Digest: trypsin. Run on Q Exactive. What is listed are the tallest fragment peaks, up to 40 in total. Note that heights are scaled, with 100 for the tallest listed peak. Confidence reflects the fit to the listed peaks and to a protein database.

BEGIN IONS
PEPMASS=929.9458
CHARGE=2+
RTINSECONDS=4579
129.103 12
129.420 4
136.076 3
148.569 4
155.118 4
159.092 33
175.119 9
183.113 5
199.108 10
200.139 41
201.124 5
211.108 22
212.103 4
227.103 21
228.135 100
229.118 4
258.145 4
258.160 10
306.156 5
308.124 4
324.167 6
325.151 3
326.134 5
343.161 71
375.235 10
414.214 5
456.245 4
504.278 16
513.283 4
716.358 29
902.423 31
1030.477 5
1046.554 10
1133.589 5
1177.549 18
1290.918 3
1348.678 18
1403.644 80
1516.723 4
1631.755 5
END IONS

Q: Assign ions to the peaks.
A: 175.119 (y1 +R) | 375.235 (y3 +IS) | 504.278 (y4 +E) | 716.358 (y6 +PD) | 902.423 (y8 +GE) | 1030.477 (y9 +Q) | 1177.549 (y10 +F) | 1403.644 (y12 +PE) | 1516.723 (y13 +L) | 1631.755 (y14 +D) | 228.135 (b2 +NL) | 343.161 (b3 +D) | 456.245 (b4 +L) | 211.108 (b2-NH3) | 325.151 (b3-H2O) | 326.134 (b3-NH3) | 200.139 (a2) | 183.113 (internal-IS-H2O) | 199.108 (internal-PE-CO) | 201.124 (internal-IS) | 227.103 (internal-PE) | 229.118 (internal-LD)

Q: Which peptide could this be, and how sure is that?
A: NLDLPEFQGEPDEISR
Estimated confidence: confident
Alternative assignments: -

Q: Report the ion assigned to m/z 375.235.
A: m/z 375.235 is due to y3, that is, the last 3 residues (ISR), charge 1+.

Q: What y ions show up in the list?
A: y1, y3, y4, y6, y8, y9, y10, y12, y13 and y14.